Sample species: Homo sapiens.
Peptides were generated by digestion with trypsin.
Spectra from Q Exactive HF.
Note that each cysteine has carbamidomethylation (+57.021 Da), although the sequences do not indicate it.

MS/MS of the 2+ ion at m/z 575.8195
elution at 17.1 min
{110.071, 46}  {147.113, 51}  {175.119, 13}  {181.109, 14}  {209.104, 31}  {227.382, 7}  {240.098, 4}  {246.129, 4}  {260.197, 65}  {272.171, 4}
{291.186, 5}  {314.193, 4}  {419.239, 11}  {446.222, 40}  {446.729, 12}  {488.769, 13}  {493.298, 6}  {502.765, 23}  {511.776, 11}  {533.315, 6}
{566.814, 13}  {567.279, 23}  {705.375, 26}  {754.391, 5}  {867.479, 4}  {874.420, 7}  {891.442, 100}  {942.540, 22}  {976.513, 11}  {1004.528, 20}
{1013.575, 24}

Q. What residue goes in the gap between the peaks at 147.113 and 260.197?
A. The two peaks differ by 113.084; this matches leucine or isoleucine (L/I), residue mass 113.084.

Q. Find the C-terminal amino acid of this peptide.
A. Lysine (K).

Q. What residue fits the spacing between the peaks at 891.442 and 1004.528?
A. The separation is 113.086, consistent with leucine or isoleucine (L/I) at residue mass 113.084.

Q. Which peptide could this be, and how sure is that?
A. HAKRPDADLK
Estimated probability: 0.99

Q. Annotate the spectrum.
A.
| m/z | ion |
|---|---|
| 110.071 | imm H |
| 147.113 | y1 |
| 181.109 | a2 |
| 209.104 | b2 |
| 260.197 | y2 |
| 446.222 | b8²⁺ |
| 493.298 | b4 |
| 502.765 | b9²⁺ |
| 566.814 | p-H2O²⁺ |
| 705.375 | b6 |
| 874.420 | b8-NH3 |
| 891.442 | b8 |
| 942.540 | y8 |
| 1004.528 | b9 |
| 1013.575 | y9 |

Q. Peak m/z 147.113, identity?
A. That peak, m/z 147.113, is y1: the last residue (K), charge 1+.

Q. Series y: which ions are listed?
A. y1, y2, y8 and y9.

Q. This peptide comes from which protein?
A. Calnexin (CANX, P27824), residues 218 to 227.